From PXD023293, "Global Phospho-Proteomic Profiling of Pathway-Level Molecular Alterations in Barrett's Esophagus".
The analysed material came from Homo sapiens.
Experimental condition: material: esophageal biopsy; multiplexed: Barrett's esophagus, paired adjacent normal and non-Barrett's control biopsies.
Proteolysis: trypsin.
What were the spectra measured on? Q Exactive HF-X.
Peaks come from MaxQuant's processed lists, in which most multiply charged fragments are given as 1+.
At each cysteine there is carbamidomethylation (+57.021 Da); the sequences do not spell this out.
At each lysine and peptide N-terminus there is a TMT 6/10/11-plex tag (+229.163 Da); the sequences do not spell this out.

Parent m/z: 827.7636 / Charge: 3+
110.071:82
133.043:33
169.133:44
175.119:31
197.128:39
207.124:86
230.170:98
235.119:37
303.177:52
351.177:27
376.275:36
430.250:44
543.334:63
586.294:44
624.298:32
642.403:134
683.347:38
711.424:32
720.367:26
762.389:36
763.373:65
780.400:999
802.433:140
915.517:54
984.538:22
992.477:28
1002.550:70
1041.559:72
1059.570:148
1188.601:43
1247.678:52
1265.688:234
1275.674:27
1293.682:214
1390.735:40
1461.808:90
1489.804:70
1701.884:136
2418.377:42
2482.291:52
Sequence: AELVCLSGPHPVPDPPGPEGAR, 0.99
Modifications: only the fixed ones
Precursor mass error: +0.2 ppm
Share of listed intensity explained: 92%
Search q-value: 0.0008
Source protein: Esterase OVCA2 (OVCA2, Q8WZ82)
Protein's organism: Homo sapiens
Residues the ladder does not order: A1-E2, P9-H10, P13-D14, G17-E19, G20-A21
Peak assignments: 780.400 = y8, 1265.688 = a10, 1293.682 = b10, 1059.570 = b8, 802.433 = b5, 1701.884 = b14, 642.403 = b4, 230.170 = cleaved tag, 1461.808 = a12, 207.124 = internal PH-CO, 110.071 = Imm-H, 1041.559 = b8-H2O, 1489.804 = b12, 1002.550 = b7, 763.373 = y8-NH3, 543.334 = b3, 915.517 = b6, 303.177 = y3, 169.133 = internal PV-CO, 430.250 = b2, 586.294 = y6, 1188.601 = y12, 1390.735 = b11, 197.128 = internal PV, 683.347 = y7, 235.119 = internal PH, 762.389 = y8-H2O, 133.043 = Imm-C(cam), 175.119 = y1, 992.477 = y10, 1275.674 = b10-H2O, 984.538 = b7-H2O